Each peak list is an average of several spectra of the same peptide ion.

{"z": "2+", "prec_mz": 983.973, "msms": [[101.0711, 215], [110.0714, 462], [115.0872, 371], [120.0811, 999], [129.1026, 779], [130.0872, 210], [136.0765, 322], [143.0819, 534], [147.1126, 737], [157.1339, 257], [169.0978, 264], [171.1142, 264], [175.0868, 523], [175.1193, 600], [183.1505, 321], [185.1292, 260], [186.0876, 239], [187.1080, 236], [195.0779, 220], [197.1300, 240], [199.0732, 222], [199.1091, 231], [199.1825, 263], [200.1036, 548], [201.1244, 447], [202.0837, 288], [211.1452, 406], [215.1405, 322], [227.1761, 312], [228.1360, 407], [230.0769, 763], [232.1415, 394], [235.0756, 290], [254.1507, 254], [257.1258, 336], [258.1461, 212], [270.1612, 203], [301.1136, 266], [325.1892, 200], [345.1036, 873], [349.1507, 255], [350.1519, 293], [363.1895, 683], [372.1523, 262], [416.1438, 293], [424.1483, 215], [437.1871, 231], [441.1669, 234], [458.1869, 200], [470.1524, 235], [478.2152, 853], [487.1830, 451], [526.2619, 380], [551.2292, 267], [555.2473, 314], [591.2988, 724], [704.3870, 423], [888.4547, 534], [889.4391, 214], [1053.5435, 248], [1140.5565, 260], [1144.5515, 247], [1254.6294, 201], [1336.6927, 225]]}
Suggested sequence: AANDDLLNSF[+15.9949]WLLDSEK - 0.99
Modified residues: oxidation on F10
Elemental formula: C87H131N21O31
Monoisotopic mass: 1965.9320 Da
Explained intensity: 44%
From protein: Autonomous glycyl radical cofactor (grcA, P68066)
Protein positions: 10-26
Residues whose order the peaks leave open: L6-N8, F10-W11, S15-E16
Fragment annotation: 115.0872 -> a2+, 120.0811 -> imm(F), 129.1026 -> y1-H2O+, 130.0872 -> y1-NH3+, 143.0819 -> b2+, 147.1126 -> y1+, 257.1258 -> b3+, 258.1461 -> y2-H2O+, 301.1136 -> AND internal, 345.1036 -> NDD internal, 363.1895 -> y3+, 372.1523 -> b4+, 416.1438 -> ANDD internal, 437.1871 -> SF[+15.9949]W internal, 458.1869 -> NDDL internal, 470.1524 -> b5-NH3+, 478.2152 -> y4+, 487.1830 -> b5+, 551.2292 -> NSF[+15.9949]W internal, 591.2988 -> y5+, 704.3870 -> y6+, 1053.5435 -> y8+, 1140.5565 -> y9+

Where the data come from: Sample organism: Escherichia coli. Fragmentation | HCD.